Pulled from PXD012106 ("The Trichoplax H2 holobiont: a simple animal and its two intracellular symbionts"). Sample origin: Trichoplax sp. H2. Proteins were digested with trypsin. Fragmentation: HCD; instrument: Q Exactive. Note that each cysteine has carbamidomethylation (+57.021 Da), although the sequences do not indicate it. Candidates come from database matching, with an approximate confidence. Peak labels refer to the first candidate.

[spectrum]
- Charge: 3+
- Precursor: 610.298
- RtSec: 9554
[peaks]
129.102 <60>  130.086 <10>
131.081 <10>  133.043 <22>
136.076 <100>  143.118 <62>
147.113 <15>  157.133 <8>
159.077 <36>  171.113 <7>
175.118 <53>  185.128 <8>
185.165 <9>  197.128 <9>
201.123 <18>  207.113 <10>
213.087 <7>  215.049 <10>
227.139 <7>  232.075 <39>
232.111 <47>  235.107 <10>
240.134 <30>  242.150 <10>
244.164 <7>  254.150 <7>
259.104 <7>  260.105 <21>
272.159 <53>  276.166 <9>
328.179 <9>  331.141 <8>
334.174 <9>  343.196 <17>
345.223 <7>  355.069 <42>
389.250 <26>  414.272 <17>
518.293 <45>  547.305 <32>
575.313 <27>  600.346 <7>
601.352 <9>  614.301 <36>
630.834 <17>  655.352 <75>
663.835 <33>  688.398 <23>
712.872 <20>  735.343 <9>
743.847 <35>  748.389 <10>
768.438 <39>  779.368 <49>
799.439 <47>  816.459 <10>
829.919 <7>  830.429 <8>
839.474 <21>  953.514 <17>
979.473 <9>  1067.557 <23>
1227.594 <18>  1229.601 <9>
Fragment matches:
655.352: y5
143.118: internal GI-28
272.159: b3
175.118: y1
779.368: y13^2+
232.111: internal CV-28
518.293: y4
232.075: internal AC
768.438: y6
614.301: y10^2+
159.077: b2
743.847: y12^2+
663.835: y11^2+
389.250: y3
1067.557: y9
133.043: imm. C(cam)
260.105: internal CV
839.474: y7
1227.594: y10
953.514: y8
343.196: b4
242.150: internal GIA
131.081: a2
328.179: y5^2+
735.343: y12-17^2+
276.166: y2
331.141: internal ACV
185.128: internal IA
157.133: internal IA-28
254.150: b3-18
171.113: internal GI
244.164: a3
Peptide matches:
1. TGIACVCNNAIHELTR (confident)
Modified residues: only the fixed ones; Cleavages seen: 14 of 15; Source protein: Nucleolar protein 58 (TRIADDRAFT_30778, B3S885); Position in protein: 103-118; Observed mass: 1827.872 Da